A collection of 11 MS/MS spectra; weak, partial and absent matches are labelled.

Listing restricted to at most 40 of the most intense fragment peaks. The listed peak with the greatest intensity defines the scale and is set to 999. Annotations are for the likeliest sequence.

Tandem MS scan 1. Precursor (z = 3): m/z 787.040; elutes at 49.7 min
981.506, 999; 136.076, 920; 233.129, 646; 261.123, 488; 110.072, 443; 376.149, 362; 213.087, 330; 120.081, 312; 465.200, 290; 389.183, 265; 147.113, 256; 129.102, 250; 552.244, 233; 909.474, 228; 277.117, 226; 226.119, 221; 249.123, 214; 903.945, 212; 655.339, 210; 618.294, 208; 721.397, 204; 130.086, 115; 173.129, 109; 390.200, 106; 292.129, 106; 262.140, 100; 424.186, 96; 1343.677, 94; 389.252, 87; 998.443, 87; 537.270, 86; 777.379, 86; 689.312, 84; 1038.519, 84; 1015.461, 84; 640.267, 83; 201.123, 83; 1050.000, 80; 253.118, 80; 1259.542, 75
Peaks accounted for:
ion	m/z
Imm-H	110.072
Imm-F	120.081
y1-H2O	129.102
y1-NH3	130.086
Imm-Y	136.076
y1	147.113
PQ internal	226.119
a2	233.129
b2	261.123
y2	262.140
y3	390.200
b3	424.186
y4	537.270
b5	640.267
y15^2	903.945
y8	981.506
b8-H2O	998.443
y17^2	1050.000
y11	1343.677
Best hit: YPYQ(+0.98)SFQTPQHPSFLFQDK
Conf.: 0.60
Not ruled out: YPYQSFQTPQHPSFLFQDK with an M+1 precursor (prob. 0.30); YPYQSFQ(+0.98)TPQHPSFLFQDK (prob. 0.05)
Organism: Homo sapiens

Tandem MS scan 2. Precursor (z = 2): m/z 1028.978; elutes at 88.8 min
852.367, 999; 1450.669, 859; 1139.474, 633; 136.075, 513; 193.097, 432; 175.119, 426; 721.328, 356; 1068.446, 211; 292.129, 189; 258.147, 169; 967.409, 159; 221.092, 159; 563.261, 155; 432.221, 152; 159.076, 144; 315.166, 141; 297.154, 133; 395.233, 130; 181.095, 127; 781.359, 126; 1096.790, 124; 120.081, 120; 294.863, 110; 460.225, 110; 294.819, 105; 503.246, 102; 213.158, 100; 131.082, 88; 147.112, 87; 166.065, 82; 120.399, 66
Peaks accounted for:
ion	m/z
a2	131.082
Imm-Y	136.075
b2	159.076
y1	175.119
GY-CO internal	193.097
GY internal	221.092
b3	258.147
YQ internal	292.129
b4-H2O	297.154
b4	315.166
y3	432.221
b5-H2O	460.225
y4	563.261
y6	721.328
y14-NH3^2	781.359
y7	852.367
y8	967.409
y9	1068.446
y10	1139.474
y13	1450.669
Best hit: SAVGYQPTLATDMGTMQER with an M+1 precursor
Conf.: 0.90
Not ruled out: none close
Organism: Homo sapiens

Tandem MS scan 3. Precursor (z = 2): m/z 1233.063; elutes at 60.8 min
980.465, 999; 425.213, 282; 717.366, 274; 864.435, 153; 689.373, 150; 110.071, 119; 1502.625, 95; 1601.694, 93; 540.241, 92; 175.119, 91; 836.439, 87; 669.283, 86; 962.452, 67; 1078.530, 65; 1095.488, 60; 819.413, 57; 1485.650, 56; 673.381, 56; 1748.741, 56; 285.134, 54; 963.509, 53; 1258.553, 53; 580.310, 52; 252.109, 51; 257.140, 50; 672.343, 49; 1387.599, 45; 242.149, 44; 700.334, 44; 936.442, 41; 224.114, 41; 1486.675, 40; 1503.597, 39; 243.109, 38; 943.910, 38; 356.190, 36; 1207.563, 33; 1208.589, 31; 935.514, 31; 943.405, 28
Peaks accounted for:
ion	m/z
Imm-H	110.071
y1	175.119
NH-CO internal	224.114
IQ internal	242.149
QN internal	243.109
NH internal	252.109
HF-CO internal	257.140
HF internal	285.134
IQN internal	356.190
y3	425.213
y4	540.241
b5	580.310
y5	669.283
a6	689.373
b6-NH3	700.334
b6	717.366
a7	836.439
b7	864.435
a8	935.514
y15^2	943.405
y15^2 isotope	943.910
y8-H2O	962.452
b8	963.509
y8	980.465
b9	1078.530
y9	1095.488
b10	1207.563
y10	1258.553
y11	1387.599
b12	1485.650
y12	1502.625
y13	1601.694
Best hit: (-17.03)-QLIQNHFVDEYDPTIEDSYR
Conf.: 0.99
Not ruled out: none close

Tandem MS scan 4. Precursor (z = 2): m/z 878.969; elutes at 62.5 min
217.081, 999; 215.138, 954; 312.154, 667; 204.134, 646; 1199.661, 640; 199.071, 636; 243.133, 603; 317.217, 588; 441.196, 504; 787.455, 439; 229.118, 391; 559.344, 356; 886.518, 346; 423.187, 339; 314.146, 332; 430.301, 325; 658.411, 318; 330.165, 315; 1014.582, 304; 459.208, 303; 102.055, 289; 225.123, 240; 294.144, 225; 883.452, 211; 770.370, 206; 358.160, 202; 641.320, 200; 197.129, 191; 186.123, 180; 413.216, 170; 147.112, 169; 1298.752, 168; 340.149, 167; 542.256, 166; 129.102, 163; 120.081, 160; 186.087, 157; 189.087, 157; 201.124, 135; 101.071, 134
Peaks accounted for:
ion	m/z
Imm-Q	101.071
a1	102.055
y1-H2O	129.102
y1	147.112
GQ internal	186.087
y2-H2O	186.123
SE-CO internal	189.087
SE-H2O internal	199.071
LS internal	201.124
y2	204.134
a2	215.138
SE internal	217.081
b2-H2O	225.123
EV internal	229.118
b2	243.133
b3-H2O	312.154
GQQ internal	314.146
y3	317.217
b3	330.165
EVE-H2O internal	340.149
EVE internal	358.160
VGQQ internal	413.216
y4	430.301
b4-H2O	441.196
b4	459.208
y5	559.344
y6	658.411
y7	787.455
y8	886.518
y9	1014.582
y11	1199.661
Best hit: Q(+0.98)LSEVGQQVEVELLGK
Conf.: 0.99
Not ruled out: none close
Organism: Homo sapiens

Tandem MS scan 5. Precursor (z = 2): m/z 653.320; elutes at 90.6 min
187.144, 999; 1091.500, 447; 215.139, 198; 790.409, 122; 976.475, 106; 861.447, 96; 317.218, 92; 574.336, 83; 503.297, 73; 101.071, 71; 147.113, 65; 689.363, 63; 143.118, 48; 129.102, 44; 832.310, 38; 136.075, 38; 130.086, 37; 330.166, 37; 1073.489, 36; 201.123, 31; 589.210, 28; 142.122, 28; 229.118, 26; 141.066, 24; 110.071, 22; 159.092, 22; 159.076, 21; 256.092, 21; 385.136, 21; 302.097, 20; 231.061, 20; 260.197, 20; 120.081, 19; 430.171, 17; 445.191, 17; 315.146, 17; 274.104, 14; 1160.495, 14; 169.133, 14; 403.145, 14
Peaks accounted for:
ion	m/z
y1-H2O	129.102
y1-NH3	130.086
y1	147.113
Imm-W	159.092
a2	187.144
LD-CO internal	201.123
b2	215.139
LD internal	229.118
DD internal	231.061
y2	260.197
DDA internal	302.097
AWG internal	315.146
y3	317.218
b3	330.166
DDAT internal	403.145
DAWG internal	430.171
b4	445.191
y4	503.297
y5	574.336
y6	689.363
y7	790.409
y8	861.447
y9	976.475
y10-H2O	1073.489
y10	1091.500
Best hit: TLDDATDAWGIK
Conf.: 0.99
Not ruled out: none close
Organism: Homo sapiens

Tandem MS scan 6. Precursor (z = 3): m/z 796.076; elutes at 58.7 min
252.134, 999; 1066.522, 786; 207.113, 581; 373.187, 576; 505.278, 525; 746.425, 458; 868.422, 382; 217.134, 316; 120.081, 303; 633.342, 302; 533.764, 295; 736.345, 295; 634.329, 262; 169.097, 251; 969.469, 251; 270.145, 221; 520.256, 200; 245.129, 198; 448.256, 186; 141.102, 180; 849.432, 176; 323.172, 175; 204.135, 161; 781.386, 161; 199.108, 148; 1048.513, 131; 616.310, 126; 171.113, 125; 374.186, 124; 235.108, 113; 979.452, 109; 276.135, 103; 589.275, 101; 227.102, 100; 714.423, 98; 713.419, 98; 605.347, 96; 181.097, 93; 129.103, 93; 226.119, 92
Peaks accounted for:
ion	m/z
Imm-F	120.081
y1-H2O	129.103
PA-CO internal	141.102
PA internal	169.097
PT-CO internal	171.113
PT-H2O internal	181.097
PT internal	199.108
y2	204.135
a2	207.113
FP-CO internal	217.134
b2	235.108
FP internal	245.129
PAT-H2O internal	252.134
PAT internal	270.145
FQ internal	276.135
PFQ internal	373.187
y4	448.256
y5	505.278
FPFQ internal	520.256
y10^2	533.764
b5-H2O	589.275
y6-H2O	616.310
PFQFL internal	633.342
b6-H2O	736.345
PFQFLL internal	746.425
y7	781.386
b7-H2O	849.432
y8	868.422
y9	969.469
y10-H2O	1048.513
y10	1066.522
Best hit: SFPFQFLLPATAPTSFEGPFGK
Conf.: 0.90
Not ruled out: none close
Organism: Homo sapiens

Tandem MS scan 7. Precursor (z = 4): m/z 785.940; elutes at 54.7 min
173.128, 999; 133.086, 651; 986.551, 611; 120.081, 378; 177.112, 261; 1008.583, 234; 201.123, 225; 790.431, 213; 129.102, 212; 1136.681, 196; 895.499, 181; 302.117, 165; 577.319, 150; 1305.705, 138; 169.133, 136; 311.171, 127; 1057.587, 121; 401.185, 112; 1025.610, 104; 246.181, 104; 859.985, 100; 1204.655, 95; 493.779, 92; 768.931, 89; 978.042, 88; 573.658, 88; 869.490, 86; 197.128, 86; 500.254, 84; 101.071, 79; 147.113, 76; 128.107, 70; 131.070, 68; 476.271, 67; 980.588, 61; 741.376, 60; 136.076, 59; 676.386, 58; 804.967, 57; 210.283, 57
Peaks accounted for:
ion	m/z
Imm-F	120.081
y1-H2O	129.102
y1	147.113
VP-CO internal	169.133
a2	173.128
VP internal	197.128
b2	201.123
y2	246.181
PGM(+15.99) internal	302.117
PVN internal	311.171
PGM(+15.99)V internal	401.185
y4	476.271
y9^2	493.779
PGM(+15.99)VV internal	500.254
y5	577.319
y6	676.386
y7	790.431
b17-H2O^2	859.985
y9	986.551
y10	1057.587
y11	1204.655
y12	1305.705
Best hit: TVPVGRVETGVLKPGM(+15.99)VVTFAPVNVTTEVK
Conf.: 0.90
Not ruled out: none close

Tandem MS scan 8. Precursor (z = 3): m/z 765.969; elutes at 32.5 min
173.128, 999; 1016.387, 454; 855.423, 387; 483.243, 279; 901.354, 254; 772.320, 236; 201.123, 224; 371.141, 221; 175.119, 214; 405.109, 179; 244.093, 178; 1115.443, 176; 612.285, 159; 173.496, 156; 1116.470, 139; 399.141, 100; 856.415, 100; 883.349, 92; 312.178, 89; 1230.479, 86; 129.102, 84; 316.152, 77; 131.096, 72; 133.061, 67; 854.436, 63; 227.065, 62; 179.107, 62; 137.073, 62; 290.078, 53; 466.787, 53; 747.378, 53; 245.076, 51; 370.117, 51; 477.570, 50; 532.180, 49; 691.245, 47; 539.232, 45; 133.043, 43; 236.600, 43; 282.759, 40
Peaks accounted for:
ion	m/z
Imm-C(cam)	133.043
a2	173.128
y1	175.119
b2	201.123
ED-H2O internal	227.065
DQ internal	244.093
ED internal	245.076
C(+57.02)E internal	290.078
y2	312.178
b3	316.152
C(+57.02)ED internal	405.109
y4	483.243
y5	612.285
y6	772.320
y7-H2O	883.349
y7	901.354
y8	1016.387
y9	1115.443
y10	1230.479
Best hit: SLDQTGSSC(+57.02)EDVDEC(+57.02)EGNHR with an M+1 precursor
Conf.: 0.90
Not ruled out: none close
Organism: Homo sapiens

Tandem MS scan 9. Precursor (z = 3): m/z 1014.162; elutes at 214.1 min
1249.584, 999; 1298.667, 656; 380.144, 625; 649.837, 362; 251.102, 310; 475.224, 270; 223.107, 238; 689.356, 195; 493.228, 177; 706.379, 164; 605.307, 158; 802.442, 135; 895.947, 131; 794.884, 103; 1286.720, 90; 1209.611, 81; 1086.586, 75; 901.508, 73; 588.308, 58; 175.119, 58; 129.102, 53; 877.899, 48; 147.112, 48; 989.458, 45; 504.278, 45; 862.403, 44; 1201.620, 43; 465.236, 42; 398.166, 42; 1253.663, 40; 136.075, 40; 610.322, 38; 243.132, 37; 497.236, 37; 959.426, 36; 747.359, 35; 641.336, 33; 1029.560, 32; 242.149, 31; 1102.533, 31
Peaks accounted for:
ion	m/z
Imm-Y	136.075
y1	175.119
SY-CO internal	223.107
LE internal	243.132
SY internal	251.102
SYE internal	380.144
PDGQ internal	398.166
y4	475.224
SYEL internal	493.228
PDGQV internal	497.236
y5	588.308
PDGQVI internal	610.322
y12^2	649.837
y6	689.356
y13^2	706.379
y7	802.442
y16^2	895.947
y8	901.508
y9	1029.560
y10	1086.586
y11	1201.620
y12	1298.667
Best hit: (+42.01)-M(+15.99)ATVASSSSLEKSYELPDGQVITIGNER
Conf.: 0.90
Not ruled out: none close
Organism: Homo sapiens

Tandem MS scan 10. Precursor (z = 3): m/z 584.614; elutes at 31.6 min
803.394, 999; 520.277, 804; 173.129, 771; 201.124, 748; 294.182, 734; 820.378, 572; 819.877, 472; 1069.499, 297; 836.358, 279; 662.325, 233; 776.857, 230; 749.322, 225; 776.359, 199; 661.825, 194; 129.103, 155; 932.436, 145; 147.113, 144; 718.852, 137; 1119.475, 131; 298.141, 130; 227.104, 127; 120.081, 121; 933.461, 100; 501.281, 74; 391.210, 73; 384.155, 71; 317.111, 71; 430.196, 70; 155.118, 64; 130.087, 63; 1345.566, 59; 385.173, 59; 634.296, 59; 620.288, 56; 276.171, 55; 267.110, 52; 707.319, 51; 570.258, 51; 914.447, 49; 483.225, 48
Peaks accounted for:
ion	m/z
Imm-F	120.081
y1-H2O	129.103
y1-NH3	130.087
y1	147.113
a2	173.129
b2	201.124
EP internal	227.104
HE internal	267.110
y2-H2O	276.171
y2	294.182
b3-H2O	298.141
SDN internal	317.111
DNPG internal	384.155
PGVH internal	391.210
b4	430.196
y4	520.277
y12^2	661.825
y12^2 isotope	662.325
y13^2	718.852
y14^2	776.359
y14^2 isotope	776.857
y7	803.394
y15^2	819.877
y15^2 isotope	820.378
y8	932.436
y9	1069.499
Best hit: ISDNPGVHEPGEPEFK
Conf.: 0.70
Not ruled out: LSDNPGVHEPGEPEFK (prob. 0.30)

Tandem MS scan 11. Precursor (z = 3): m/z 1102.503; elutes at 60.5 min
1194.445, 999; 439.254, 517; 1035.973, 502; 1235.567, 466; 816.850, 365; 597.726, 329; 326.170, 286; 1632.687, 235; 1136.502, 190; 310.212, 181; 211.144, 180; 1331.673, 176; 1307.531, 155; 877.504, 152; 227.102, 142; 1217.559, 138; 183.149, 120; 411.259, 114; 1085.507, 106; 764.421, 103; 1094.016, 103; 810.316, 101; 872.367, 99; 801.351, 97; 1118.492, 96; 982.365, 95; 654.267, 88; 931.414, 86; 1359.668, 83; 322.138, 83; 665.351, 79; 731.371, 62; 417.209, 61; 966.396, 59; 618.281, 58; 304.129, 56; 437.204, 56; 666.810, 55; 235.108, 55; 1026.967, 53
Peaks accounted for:
ion	m/z
PI-CO internal	183.149
PI internal	211.144
EP internal	227.102
b2	235.108
b3-H2O	304.129
LVP internal	310.212
b3	322.138
VEP internal	326.170
b4-H2O	417.209
PIVE internal	439.254
y10^2	597.726
y11^2	654.267
PIVEPE internal	665.351
y6	810.316
y14^2	816.850
y15-H2O^2	872.367
b8	966.396
y8	982.365
y18-H2O^2	1026.967
y18^2	1035.973
y19^2	1085.507
b10-H2O	1118.492
b10	1136.502
y10	1194.445
b11-H2O	1217.559
b11	1235.567
y11	1307.531
y14	1632.687
Best hit: YASIC(+57.02)QQN(+0.98)GLVPIVEPEVIPDGDHDLEHC(+57.02)
Conf.: 0.75
Not ruled out: YASIC(+57.02)Q(+0.98)QNGLVPIVEPEVIPDGDHDLEHC(+57.02) (prob. 0.05); YASIC(+57.02)QQ(+0.98)NGLVPIVEPEVIPDGDHDLEHC(+57.02) (prob. 0.05)
Organism: Homo sapiens

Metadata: Organism of origin: Homo sapiens. For these spectra the fragmentation method was HCD.